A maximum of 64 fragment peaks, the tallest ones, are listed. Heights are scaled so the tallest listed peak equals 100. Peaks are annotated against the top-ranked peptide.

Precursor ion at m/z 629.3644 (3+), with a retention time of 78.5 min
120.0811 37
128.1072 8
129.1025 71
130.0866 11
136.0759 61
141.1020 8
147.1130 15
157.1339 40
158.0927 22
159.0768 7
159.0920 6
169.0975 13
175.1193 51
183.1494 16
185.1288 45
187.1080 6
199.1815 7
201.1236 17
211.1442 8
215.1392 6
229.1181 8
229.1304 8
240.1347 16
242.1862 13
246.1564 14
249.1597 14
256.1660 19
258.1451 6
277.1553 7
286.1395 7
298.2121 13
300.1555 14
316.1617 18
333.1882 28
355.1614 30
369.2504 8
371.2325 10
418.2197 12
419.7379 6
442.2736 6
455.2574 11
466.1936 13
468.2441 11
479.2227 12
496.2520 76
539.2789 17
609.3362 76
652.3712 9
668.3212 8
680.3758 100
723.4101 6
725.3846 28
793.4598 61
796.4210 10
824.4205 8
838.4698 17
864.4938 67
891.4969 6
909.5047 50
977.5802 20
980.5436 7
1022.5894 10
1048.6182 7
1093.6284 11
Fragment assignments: Imm-Y at 136.08; int. PA-CO at 141.10; int. LA-CO at 157.13; y1-NH3 at 158.09; int. SA at 159.08; int. PA at 169.10; y1 at 175.12; int. LA at 185.13; int. DL-CO at 201.12; int. DL at 229.12; y2-NH3 at 229.13; int. PAA at 240.13; b2 at 242.19; y2 at 246.16; int. LY-CO at 249.16; int. AIA at 256.17; int. KE at 258.15; int. LY at 277.16; int. LAI at 298.21; int. ADL at 300.16; y3-NH3 at 316.16; y3 at 333.19; int. PAAD at 355.16; int. LAIA at 369.25; b3 at 371.23; b8++ at 419.74; b9++ at 455.26; int. PAADL at 468.24; y4-NH3 at 479.22; y4 at 496.25; y5 at 609.34; y6 at 680.38; b7 at 725.38; y7 at 793.46; b8 at 838.47; y8 at 864.49; b9-H2O at 891.50; b9 at 909.50; y9 at 977.58; b10 at 1022.59; y10 at 1048.62; b11 at 1093.63
Peptide call: LKEPAADLAIALALYSAR (98%)
Elemental formula: C86H144N22O25
Theoretical neutral mass: 1885.0673 Da
Cleavages seen: 13 of 17
Source protein: DNA repair protein RadA (radA, Q73JX0)
Residues: 369-386
Observed mass: 1885.071 Da
Residues whose order the peaks leave open: L1-K2, P4-D7

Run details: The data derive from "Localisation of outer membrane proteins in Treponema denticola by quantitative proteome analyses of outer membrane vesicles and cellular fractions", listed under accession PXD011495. This one is from Treponema denticola ATCC 35405. Label-free proteomics of Treponema denticola outer membrane vesicles and cellular fractions to localise outer membrane proteins and lipoproteins. Whole cell samples are compared with other fractions across replicates. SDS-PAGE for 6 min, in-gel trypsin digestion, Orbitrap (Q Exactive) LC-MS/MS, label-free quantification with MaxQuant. Sample details: strain: ATCC 35405. Proteins were subjected to digestion with trypsin. Instrument and fragmentation method: Q Exactive, HCD.